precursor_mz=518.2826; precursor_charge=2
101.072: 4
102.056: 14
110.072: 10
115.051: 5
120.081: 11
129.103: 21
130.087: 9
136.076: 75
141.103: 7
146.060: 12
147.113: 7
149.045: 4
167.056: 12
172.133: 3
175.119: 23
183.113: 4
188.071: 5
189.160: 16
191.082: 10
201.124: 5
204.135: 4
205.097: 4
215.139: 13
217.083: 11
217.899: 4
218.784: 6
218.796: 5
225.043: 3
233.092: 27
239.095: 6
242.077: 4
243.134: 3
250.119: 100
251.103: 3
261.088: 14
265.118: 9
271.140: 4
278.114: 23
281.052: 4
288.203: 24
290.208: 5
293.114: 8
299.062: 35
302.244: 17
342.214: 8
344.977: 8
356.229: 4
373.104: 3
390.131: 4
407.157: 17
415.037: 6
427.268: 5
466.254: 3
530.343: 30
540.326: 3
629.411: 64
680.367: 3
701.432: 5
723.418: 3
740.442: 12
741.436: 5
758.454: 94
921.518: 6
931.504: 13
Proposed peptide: NYEVK(gg)LR (confident)
Modifications: a diglycine remnant of ubiquitin on K5; Elemental formula: C45H74N14O14; Monoisotopic mass: 1034.5509 Da; Mass error: -0.2 ppm; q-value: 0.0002; Measured neutral mass: 1034.551 Da; Order taken from the database: none
Fragment annotation: y1 175.119, y2 288.203, y3 530.343, y4 629.411, y5 758.454, y6 921.518, b2 278.114, b3 407.157, y5-H2O 740.442, b2-NH3 261.088, b3-NH3 390.131, a2 250.119, int YE-CO 265.118, int YE 293.114, int VK(gg) 342.214, int K(gg)L 356.229, imm(E) 102.056, imm(Y) 136.076

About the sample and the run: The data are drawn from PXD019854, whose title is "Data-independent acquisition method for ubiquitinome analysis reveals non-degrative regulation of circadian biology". The sample originates from Homo sapiens. Sample conditions: strain: U2OS; material: cells; treatment: MG132 (proteasome inhibitor); dose: 10 µM; time: 4 h; medium: DMEM with 10% fetal bovine serum; extract: diGly (K-ε-GG) antibody enrichment; fraction: pool P1. Protease for the digest: trypsin. MS/MS on Q Exactive, fragmentation by HCD.